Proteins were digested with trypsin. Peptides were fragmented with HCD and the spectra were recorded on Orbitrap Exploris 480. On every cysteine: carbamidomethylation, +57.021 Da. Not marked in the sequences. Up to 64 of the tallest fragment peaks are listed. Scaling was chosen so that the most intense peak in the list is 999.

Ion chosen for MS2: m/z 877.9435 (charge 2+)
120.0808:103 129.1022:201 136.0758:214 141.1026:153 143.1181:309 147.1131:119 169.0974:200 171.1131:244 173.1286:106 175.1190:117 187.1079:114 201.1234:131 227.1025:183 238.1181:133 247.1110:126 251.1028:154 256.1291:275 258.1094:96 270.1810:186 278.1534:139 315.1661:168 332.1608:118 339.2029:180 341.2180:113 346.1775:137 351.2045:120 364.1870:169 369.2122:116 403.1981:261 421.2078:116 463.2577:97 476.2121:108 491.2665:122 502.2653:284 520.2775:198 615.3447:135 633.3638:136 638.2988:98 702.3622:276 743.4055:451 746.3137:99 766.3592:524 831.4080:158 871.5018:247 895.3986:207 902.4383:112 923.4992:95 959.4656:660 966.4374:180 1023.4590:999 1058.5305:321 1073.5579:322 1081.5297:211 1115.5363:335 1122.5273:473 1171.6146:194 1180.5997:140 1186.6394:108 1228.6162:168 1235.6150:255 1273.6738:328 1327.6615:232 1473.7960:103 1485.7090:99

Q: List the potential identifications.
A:
- GIVSYLVGAEGAM[+15.9949]NVMK | 0.99

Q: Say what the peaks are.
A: 129.1022 -> y1-H2O | 136.0758 -> immonium Y | 143.1181 -> a2 | 147.1131 -> y1 | 171.1131 -> b2 | 258.1094 -> int GAE | 270.1810 -> b3 | 278.1534 -> y2 | 339.2029 -> b4-H2O | 341.2180 -> int LVGA | 346.1775 -> int SYL-H2O | 364.1870 -> int SYL | 463.2577 -> int IVSY | 491.2665 -> y4 | 502.2653 -> b5-H2O | 520.2775 -> b5 | 615.3447 -> b6-H2O | 633.3638 -> b6 | 638.2988 -> y5 | 702.3622 -> y7-CH4SO | 766.3592 -> y7 | 831.4080 -> y8-CH4SO | 895.3986 -> y8 | 902.4383 -> y9-CH4SO | 959.4656 -> y10-CH4SO | 966.4374 -> y9 | 1023.4590 -> y10 | 1058.5305 -> y11-CH4SO | 1122.5273 -> y11 | 1171.6146 -> y12-CH4SO | 1235.6150 -> y12 | 1485.7090 -> y14
Probable second peptide in the scan: NSLIFVSYQAEGTLGR [z=2] - 175.1190 -> y1 | 315.1661 -> b3 | 1081.5297 -> y10 | 1180.5997 -> y11 | 1327.6615 -> y12